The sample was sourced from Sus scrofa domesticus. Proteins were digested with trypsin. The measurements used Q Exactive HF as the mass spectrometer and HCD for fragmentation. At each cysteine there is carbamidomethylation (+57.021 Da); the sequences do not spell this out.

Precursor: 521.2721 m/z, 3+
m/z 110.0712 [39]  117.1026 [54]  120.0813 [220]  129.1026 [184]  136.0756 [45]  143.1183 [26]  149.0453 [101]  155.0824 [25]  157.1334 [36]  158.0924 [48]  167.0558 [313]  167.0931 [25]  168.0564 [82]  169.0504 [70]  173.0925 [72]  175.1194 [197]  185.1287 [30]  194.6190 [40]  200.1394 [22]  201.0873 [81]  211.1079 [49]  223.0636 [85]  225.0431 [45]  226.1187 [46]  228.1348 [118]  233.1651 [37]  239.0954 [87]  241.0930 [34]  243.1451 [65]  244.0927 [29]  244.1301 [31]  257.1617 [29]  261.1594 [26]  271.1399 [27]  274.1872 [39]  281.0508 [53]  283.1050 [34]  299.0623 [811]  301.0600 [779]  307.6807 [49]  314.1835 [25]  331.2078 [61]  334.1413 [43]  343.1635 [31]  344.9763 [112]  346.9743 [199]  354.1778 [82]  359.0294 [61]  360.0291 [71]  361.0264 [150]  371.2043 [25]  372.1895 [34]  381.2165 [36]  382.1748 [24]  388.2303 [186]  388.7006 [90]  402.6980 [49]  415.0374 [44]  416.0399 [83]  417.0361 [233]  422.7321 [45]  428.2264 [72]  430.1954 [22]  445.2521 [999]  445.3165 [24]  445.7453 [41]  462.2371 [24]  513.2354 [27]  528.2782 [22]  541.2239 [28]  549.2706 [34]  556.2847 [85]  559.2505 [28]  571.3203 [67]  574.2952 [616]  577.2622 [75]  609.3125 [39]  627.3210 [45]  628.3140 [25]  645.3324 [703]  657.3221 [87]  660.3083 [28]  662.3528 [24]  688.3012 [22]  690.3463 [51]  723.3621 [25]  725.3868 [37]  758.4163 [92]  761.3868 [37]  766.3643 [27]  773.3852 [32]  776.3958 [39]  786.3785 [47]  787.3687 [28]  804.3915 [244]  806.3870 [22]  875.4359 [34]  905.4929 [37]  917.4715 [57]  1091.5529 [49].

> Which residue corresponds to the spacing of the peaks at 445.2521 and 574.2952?
Delta = 129.0431; match: glutamate (E) (residue mass 129.0426).

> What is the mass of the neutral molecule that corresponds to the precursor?
1560.794 Da, which is the difference m/z − 1.00728 multiplied by 3.

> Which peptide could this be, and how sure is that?
VQDKGEFLAEGGGVR
Confidence in the match: almost certain, 99%
Not ruled out: none

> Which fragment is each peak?
175.1194 -> y1, 274.1872 -> y2, 331.2078 -> y3, 388.2303 -> y4, 194.6190 -> y4^2+, 445.2521 -> y5, 574.2952 -> y6, 645.3324 -> y7, 758.4163 -> y8, 905.4929 -> y9, 1091.5529 -> y11, 228.1348 -> b2, 343.1635 -> b3, 528.2782 -> b5, 657.3221 -> b6, 804.3915 -> b7, 402.6980 -> b7^2+, 917.4715 -> b8, 158.0924 -> y1-17, 257.1617 -> y2-17, 314.1835 -> y3-17, 371.2043 -> y4-17, 428.2264 -> y5-17, 556.2847 -> y6-18, 627.3210 -> y7-18, 723.3621 -> y14-17^2+, 211.1079 -> b2-17, 786.3785 -> b7-18, 787.3687 -> b7-17, 200.1394 -> a2, 776.3958 -> a7, 157.1334 -> int LA-28, 173.0925 -> int AE-28, 185.1287 -> int LA, 201.0873 -> int AE, 233.1651 -> int FL-28, 244.0927 -> int QD, 244.1301 -> int DK, 261.1594 -> int FL, 271.1399 -> int GGGV, 334.1413 -> int GEF, 372.1895 -> int QDK, 430.1954 -> int DKGE, 462.2371 -> int KGEF, 120.0813 -> imm(F)

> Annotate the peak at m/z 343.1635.
The ion at m/z 343.1635 is b3, corresponding to the first 3 residues (VQD), charge 1+.

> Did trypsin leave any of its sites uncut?
Yes; the enzyme missed 1, after K4.